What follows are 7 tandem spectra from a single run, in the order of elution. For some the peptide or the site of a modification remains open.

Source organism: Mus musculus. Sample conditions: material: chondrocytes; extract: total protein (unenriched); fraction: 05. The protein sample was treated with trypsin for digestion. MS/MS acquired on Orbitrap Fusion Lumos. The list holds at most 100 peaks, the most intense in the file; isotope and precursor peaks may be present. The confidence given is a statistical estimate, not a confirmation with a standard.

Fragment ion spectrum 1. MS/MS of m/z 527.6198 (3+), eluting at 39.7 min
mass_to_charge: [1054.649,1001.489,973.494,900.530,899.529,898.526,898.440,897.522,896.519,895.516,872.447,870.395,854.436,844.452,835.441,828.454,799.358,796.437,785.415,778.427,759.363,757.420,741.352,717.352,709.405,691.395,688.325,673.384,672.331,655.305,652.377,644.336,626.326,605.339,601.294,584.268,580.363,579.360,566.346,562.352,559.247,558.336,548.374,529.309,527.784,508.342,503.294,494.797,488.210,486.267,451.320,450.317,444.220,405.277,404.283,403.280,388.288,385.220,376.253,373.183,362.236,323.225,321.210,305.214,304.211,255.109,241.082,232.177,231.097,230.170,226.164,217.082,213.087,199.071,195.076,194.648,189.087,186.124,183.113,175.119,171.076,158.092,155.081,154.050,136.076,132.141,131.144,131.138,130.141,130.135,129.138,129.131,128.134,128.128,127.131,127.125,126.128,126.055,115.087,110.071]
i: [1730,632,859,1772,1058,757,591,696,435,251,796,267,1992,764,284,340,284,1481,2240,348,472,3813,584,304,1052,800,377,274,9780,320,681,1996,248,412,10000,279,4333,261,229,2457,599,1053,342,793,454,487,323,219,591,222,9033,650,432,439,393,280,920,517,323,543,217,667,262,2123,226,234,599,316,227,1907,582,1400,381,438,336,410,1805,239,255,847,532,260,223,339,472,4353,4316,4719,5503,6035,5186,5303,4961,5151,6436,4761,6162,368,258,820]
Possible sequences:
* IDRTDAISEEK[+304.2071], very strong
PTMs: a TMTpro tag on K11 | Mass error: -0.1 ppm
What each peak is:
- tag reporter, 126.13
- tag reporter, 127.13
- tag reporter, 127.13
- tag reporter, 128.13
- tag reporter, 128.13
- tag reporter, 129.13
- tag reporter, 129.14
- tag reporter, 130.14
- tag reporter, 130.14
- tag reporter, 131.14
- tag reporter, 131.14
- tag reporter, 132.14
- int TD-CO, 189.09
- int TD-H2O, 199.07
- int TD, 217.08
- y1²⁺, 226.16
- intact tag, 305.21
- int DRT, 373.18
- b3, 385.22
- int RTDA, 444.22
- y1, 451.32
- b4, 486.27
- int DRTD, 488.21
- y2-H2O, 562.35
- y2, 580.36
- b5-NH3, 584.27
- b5, 601.29
- a6, 644.34
- b6-NH3, 655.31
- b6, 672.33
- y3-H2O, 691.40
- y3, 709.41
- a7, 757.42
- y4-H2O, 778.43
- b7, 785.42
- y4, 796.44
- a8, 844.45
- b8-H2O, 854.44
- b8, 872.45
- a9, 973.49
- b9, 1001.49

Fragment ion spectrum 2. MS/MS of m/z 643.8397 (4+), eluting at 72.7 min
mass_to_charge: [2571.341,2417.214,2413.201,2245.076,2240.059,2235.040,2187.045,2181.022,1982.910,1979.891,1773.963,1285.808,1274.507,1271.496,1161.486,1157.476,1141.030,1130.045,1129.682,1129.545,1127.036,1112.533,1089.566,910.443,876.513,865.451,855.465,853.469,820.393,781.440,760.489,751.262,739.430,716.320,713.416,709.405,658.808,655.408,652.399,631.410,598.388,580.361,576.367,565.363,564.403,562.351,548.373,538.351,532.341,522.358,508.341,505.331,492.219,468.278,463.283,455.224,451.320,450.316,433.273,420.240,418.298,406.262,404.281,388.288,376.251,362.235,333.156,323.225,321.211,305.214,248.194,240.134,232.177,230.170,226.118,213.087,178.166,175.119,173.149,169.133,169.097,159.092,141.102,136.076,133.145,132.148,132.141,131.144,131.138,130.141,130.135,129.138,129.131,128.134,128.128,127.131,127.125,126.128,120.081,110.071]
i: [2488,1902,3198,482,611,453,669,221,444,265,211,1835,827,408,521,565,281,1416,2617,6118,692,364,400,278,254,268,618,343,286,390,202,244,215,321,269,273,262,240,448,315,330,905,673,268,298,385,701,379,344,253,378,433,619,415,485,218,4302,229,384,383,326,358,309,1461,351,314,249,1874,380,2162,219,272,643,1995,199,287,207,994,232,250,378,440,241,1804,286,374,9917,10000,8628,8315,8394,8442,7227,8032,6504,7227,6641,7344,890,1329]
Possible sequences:
* [+304.2071]-TGLYNYYDDEK[+304.2071]EK[+304.2071] with a sodium ion in place of a proton (+21.982 Da) (unlocalised), strong
What each peak is:
- tag reporter, 126.13
- tag reporter, 127.13
- tag reporter, 127.13
- tag reporter, 128.13
- tag reporter, 128.13
- tag reporter, 129.13
- tag reporter, 129.14
- tag reporter, 130.14
- tag reporter, 130.14
- tag reporter, 131.14
- tag reporter, 131.14
- tag reporter, 132.14
- tag reporter, 132.15
- tag reporter, 133.15
- immonium Y, 136.08
- intact tag, 305.21
- b1, 406.26
- y1, 451.32
- b2, 463.28
- a3, 548.37
- y2-H2O, 562.35
- b3, 576.37
- y2, 580.36
- b4, 739.43
- b5, 853.47

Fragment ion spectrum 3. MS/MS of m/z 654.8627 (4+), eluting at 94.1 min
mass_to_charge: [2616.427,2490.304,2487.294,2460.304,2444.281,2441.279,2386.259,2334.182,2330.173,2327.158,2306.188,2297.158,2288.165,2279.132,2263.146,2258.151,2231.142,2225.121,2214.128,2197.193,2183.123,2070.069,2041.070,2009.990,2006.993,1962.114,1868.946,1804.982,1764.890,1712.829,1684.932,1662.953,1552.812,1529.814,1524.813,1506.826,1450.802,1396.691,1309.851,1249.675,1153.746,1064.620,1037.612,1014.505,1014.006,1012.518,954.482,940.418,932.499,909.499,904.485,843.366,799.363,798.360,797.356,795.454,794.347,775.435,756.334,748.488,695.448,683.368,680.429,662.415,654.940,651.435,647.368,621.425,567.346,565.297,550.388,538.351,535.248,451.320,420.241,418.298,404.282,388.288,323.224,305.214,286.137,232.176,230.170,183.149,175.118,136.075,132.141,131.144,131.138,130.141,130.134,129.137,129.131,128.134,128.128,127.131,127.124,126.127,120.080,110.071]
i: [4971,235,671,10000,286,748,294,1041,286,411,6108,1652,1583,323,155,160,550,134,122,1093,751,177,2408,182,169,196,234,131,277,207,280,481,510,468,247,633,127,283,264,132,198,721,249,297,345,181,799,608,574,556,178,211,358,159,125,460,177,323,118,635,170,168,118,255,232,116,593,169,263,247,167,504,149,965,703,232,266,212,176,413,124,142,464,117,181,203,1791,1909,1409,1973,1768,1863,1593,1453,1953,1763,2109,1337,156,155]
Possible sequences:
* [+304.2071]-DVQIGDIVTVGEC[+57.0215]RPLSK[+304.2071] plus a sodium ion in place of a proton (+21.982 Da), site not determined, strong
What each peak is:
- tag reporter, 126.13
- tag reporter, 127.12
- tag reporter, 127.13
- tag reporter, 128.13
- tag reporter, 128.13
- tag reporter, 129.13
- tag reporter, 129.14
- tag reporter, 130.13
- tag reporter, 130.14
- tag reporter, 131.14
- tag reporter, 131.14
- tag reporter, 132.14
- intact tag, 305.21
- b1, 420.24
- y1, 451.32
- y2, 538.35
- b3, 647.37
- y3, 651.44
- y4, 748.49
- y11²⁺, 775.44
- b6, 954.48
- y6, 1064.62
- b9-H2O, 1249.68
- y10, 1450.80
- a12, 1524.81
- b12, 1552.81
- y12, 1662.95
- b14, 1868.95
- y17, 2197.19
- precursor, 2616.43

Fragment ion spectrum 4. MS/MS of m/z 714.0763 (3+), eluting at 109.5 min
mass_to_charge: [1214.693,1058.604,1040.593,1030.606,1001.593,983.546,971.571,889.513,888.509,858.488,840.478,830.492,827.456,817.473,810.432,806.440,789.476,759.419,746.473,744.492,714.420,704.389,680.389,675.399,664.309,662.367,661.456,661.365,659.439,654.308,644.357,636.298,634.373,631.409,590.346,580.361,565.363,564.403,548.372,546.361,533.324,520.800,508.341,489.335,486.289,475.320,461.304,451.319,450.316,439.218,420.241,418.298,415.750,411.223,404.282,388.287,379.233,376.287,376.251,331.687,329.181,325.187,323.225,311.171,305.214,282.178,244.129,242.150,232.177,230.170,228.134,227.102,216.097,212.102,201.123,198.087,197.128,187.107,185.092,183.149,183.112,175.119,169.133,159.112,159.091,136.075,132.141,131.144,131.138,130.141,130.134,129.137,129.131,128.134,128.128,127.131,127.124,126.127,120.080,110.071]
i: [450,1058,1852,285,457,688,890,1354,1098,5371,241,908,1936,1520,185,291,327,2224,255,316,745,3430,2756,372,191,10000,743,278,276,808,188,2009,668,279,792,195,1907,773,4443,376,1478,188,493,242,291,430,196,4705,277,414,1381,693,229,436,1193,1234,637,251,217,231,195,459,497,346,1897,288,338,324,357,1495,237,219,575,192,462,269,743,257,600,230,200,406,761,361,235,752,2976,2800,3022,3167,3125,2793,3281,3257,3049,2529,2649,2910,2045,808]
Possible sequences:
* [+304.2071]-DLEPVLSVGVFN[+0.9840]NK[+304.2071], strong
PTMs: a TMTpro tag on the N-terminus, deamidation on N12 and a TMTpro tag on K14 | Mass error: -0.1 ppm
What each peak is:
- immonium F, 120.08
- tag reporter, 126.13
- tag reporter, 127.12
- tag reporter, 127.13
- tag reporter, 128.13
- tag reporter, 128.13
- tag reporter, 129.13
- tag reporter, 129.14
- tag reporter, 130.13
- tag reporter, 130.14
- tag reporter, 131.14
- tag reporter, 131.14
- tag reporter, 132.14
- int SV-CO, 159.11
- int PV-CO, 169.13
- int LS-H2O, 183.11
- int SV, 187.11
- int PV, 197.13
- int LS, 201.12
- int EP, 227.10
- int SVG, 244.13
- intact tag, 305.21
- b1, 420.24
- y1, 451.32
- b2, 533.32
- y2, 565.36
- a3, 634.37
- b3-H2O, 644.36
- b3, 662.37
- y3, 680.39
- b4, 759.42
- y4-NH3, 810.43
- y4, 827.46
- a5, 830.49
- b5-H2O, 840.48
- b5, 858.49
- b6, 971.57
- y6, 983.55
- a7, 1030.61
- b7-H2O, 1040.59
- b7, 1058.60
- b9, 1214.69

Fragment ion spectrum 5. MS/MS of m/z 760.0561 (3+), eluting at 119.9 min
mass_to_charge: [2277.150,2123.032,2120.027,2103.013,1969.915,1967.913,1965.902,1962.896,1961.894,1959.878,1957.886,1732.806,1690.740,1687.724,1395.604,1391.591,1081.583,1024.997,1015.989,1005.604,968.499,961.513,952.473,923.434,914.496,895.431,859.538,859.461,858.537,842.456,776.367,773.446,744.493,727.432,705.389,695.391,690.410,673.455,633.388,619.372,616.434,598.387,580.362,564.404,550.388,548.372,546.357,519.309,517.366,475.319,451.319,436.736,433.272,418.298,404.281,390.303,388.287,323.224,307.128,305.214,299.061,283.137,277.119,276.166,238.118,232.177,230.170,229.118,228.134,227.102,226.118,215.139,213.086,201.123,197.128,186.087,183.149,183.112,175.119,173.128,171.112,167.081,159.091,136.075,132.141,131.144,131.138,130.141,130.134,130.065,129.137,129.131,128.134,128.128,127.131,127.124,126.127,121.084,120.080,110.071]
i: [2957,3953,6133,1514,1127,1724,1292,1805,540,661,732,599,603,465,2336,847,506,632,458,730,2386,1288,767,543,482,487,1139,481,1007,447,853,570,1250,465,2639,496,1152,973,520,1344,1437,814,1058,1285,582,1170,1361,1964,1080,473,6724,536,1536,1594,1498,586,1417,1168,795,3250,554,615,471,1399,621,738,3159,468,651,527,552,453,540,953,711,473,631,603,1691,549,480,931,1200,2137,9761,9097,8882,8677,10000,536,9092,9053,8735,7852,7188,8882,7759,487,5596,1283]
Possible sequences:
* [+304.2071]-QISSFMSEISDEFK[+304.2071] with a sodium ion in place of a proton (+21.982 Da); the site is not settled, moderate
What each peak is:
- immonium F, 120.08
- immonium F iso1, 121.08
- tag reporter, 126.13
- tag reporter, 127.12
- tag reporter, 127.13
- tag reporter, 128.13
- tag reporter, 128.13
- tag reporter, 129.13
- tag reporter, 129.14
- tag reporter, 130.13
- tag reporter, 130.14
- tag reporter, 131.14
- tag reporter, 131.14
- tag reporter, 132.14
- intact tag, 305.21
- b1, 433.27
- y1, 451.32
- b2, 546.36
- y2, 598.39
- b3, 633.39
- y3, 727.43
- y4, 842.46
- y12, 1732.81

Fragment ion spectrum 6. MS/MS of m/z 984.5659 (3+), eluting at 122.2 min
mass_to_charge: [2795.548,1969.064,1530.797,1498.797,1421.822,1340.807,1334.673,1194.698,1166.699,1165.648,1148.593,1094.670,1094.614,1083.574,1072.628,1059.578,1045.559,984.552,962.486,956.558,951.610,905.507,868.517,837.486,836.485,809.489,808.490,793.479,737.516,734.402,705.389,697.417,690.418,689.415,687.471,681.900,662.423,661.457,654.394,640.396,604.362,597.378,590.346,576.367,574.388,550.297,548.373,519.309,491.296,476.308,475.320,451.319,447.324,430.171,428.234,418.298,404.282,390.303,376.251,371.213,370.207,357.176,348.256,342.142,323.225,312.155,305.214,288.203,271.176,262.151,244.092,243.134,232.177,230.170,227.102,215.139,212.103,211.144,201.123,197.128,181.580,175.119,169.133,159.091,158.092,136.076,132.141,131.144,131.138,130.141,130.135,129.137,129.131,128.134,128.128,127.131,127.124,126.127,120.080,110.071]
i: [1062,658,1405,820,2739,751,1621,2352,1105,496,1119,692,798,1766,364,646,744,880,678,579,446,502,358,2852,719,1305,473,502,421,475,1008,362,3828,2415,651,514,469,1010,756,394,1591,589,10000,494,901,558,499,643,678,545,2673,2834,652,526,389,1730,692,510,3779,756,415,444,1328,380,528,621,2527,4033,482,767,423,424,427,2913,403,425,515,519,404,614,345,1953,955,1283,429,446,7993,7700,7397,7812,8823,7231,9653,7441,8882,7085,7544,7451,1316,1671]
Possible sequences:
* [+304.2071]-K[+304.2071]EDLVFIFWAPENAPLK[+304.2071], carrying a sodium ion in place of a proton (+21.982 Da) at an undetermined site, weak
What each peak is:
- immonium F, 120.08
- tag reporter, 126.13
- tag reporter, 127.12
- tag reporter, 127.13
- tag reporter, 128.13
- tag reporter, 128.13
- tag reporter, 129.13
- tag reporter, 129.14
- tag reporter, 130.14
- tag reporter, 130.14
- tag reporter, 131.14
- tag reporter, 131.14
- tag reporter, 132.14
- immonium W, 159.09
- intact tag, 305.21
- y1, 451.32
- b3²⁺, 491.30
- b5²⁺, 597.38
- y3, 661.46
- b1, 737.52
- y7, 1094.61
- b4, 1094.67
- y8, 1165.65
- b6, 1340.81
- y10, 1498.80

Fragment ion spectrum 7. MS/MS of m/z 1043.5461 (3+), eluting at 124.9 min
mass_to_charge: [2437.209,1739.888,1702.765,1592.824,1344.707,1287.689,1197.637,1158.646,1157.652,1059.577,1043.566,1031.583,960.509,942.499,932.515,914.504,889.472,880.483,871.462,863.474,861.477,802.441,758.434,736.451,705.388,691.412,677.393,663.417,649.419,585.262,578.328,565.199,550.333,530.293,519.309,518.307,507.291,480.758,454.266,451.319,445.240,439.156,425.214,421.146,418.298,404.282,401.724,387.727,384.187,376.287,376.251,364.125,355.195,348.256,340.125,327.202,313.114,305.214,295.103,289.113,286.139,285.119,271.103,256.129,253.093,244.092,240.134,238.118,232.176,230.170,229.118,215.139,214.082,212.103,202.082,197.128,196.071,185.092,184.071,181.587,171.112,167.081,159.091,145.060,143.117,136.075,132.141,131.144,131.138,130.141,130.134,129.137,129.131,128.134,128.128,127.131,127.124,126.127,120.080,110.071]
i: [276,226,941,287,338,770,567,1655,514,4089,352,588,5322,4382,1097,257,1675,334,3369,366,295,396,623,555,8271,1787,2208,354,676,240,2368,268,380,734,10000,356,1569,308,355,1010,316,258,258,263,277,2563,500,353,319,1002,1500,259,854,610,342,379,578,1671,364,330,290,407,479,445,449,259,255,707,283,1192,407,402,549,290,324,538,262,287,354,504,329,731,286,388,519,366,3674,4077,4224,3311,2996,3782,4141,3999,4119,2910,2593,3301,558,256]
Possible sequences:
* [+304.2071]-AMALPSSGEGLAFFTFPNIDSPTK[+304.2071] with a sodium ion in place of a proton (+21.982 Da) (unlocalised), very weak
What each peak is:
- immonium F, 120.08
- tag reporter, 126.13
- tag reporter, 127.12
- tag reporter, 127.13
- tag reporter, 128.13
- tag reporter, 128.13
- tag reporter, 129.13
- tag reporter, 129.14
- tag reporter, 130.13
- tag reporter, 130.14
- tag reporter, 131.14
- tag reporter, 131.14
- tag reporter, 132.14
- intact tag, 305.21
- a1, 348.26
- b1, 376.25
- y1, 451.32
- b2, 507.29
- a3, 550.33
- b3, 578.33
- y3, 649.42
- a4, 663.42
- b4, 691.41
- y4, 736.45
- y8, 1197.64
- y9, 1344.71
- y11, 1592.82
- y12, 1739.89